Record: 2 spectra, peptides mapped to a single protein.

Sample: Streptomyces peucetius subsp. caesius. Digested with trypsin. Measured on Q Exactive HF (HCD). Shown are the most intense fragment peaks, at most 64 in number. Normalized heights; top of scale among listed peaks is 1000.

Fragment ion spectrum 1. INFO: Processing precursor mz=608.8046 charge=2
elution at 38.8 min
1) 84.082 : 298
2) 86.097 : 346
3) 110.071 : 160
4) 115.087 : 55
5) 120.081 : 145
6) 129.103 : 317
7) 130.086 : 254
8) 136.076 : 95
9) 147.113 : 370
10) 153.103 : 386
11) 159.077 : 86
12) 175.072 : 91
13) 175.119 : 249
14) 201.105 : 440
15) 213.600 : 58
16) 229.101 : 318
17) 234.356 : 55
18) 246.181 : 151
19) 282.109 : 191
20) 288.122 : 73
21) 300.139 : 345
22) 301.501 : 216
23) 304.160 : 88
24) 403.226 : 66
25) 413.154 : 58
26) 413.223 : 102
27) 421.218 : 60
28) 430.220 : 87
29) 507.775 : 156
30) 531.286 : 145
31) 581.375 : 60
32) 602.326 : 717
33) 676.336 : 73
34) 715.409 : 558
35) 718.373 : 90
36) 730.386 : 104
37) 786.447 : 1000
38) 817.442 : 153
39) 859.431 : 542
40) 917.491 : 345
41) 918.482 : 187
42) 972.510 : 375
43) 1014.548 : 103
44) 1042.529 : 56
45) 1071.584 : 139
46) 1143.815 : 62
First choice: DSPMALAQVER
Conf.: confident
Peak annotations:
  86.10 Imm-L/I
  175.07 a2
  175.12 y1
  201.11 int PM-CO
  229.10 int PM
  282.11 b3-H2O
  300.14 int PMA
  304.16 y2
  403.23 y3
  413.15 b4-H2O
  413.22 int PMAL
  507.78 y9^2
  531.29 y4
  602.33 y5
  715.41 y6
  786.45 y7
  917.49 y8
  1014.55 y9

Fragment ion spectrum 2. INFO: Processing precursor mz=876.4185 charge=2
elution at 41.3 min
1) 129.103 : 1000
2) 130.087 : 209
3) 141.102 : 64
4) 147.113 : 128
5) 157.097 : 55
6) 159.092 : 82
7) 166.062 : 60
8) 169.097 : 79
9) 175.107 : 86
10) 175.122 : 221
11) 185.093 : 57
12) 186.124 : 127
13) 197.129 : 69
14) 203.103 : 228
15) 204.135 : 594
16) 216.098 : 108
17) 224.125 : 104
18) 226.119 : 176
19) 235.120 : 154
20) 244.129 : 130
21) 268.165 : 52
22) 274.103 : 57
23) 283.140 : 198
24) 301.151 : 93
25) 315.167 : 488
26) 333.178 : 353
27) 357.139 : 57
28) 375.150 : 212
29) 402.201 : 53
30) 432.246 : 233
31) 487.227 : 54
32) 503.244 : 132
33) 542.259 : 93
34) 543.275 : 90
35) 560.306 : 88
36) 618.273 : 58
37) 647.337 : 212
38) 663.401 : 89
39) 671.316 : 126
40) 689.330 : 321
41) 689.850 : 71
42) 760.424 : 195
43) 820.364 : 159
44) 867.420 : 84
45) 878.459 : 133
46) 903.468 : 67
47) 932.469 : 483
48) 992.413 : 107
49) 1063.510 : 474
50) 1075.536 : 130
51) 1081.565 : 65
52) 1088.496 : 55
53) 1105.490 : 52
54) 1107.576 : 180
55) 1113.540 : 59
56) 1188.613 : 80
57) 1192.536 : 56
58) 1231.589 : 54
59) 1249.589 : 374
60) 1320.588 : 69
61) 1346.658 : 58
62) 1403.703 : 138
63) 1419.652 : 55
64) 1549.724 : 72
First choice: TTGDKWMGDLSQVEGK
Conf.: confident
Peak annotations:
  129.10 y1-H2O
  130.09 y1-NH3
  147.11 y1
  159.09 Imm-W
  175.11 a2
  185.09 b2-H2O
  186.12 y2-H2O
  203.10 b2
  204.14 y2
  216.10 int SQ
  244.13 int DK
  274.10 int TGD
  301.15 int GDK
  315.17 y3-H2O
  333.18 y3
  357.14 b4-H2O
  375.15 b4
  402.20 int TGDK
  432.25 y4
  487.23 int GDKW
  503.24 b5
  543.28 y5-NH3
  560.31 y5
  647.34 y6
  671.32 b6-H2O
  689.33 b6
  760.42 y7
  820.36 b7
  867.42 p-H2O^2
  932.47 y9
  992.41 b9
  1063.51 y10
  1105.49 b10
  1192.54 b11
  1231.59 y11-H2O
  1249.59 y11
  1320.59 b12
  1419.65 b13
  1549.72 y14

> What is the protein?
Porphobilinogen deaminase (hemC, A0ABY6I6J3).

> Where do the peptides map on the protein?
DSPMALAQVER (12-22), TTGDKWMGDLSQVEGK (43-58).

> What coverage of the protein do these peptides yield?
27 of 310 residues (9%).